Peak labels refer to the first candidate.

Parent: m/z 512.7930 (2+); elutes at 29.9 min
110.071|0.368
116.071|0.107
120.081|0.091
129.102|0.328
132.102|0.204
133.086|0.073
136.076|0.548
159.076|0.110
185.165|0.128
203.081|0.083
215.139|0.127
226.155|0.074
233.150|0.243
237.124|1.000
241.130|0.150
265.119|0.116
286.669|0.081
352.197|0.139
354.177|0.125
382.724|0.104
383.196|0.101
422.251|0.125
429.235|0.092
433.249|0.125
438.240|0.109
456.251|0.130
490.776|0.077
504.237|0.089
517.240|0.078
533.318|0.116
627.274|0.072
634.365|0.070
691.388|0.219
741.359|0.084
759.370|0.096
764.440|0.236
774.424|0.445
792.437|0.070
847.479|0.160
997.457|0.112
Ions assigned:
  132.10 y1+
  233.15 y2+
  533.32 b4+
  634.37 b5+
  691.39 b6+
  792.44 b7+
  215.14 y2-H2O+
  241.13 b2-NH3+
  774.42 b7-H2O+
  438.24 b8-H2O++
  764.44 a7+
  120.08 imm F
Peptide call: TRFKTGTTL
How sure: 99%
Modifications: none
Chemical formula: C45H77N13O14
Error: +0.1 ppm
Share of listed intensity explained: 31%
Bond coverage: 5 of 8
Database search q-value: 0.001
Precursor neutral mass: 1023.571 Da
Residues the ladder does not order: T1-K4

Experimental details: The sample was obtained from Homo sapiens. Sample details: material: lung tumor tissue; clinical group: non-small cell lung carcinoma; extract: MHC class I immunoprecipitation (W6/32), eluted peptides. No protease was added before measurement. Spectrometer: orbitrap.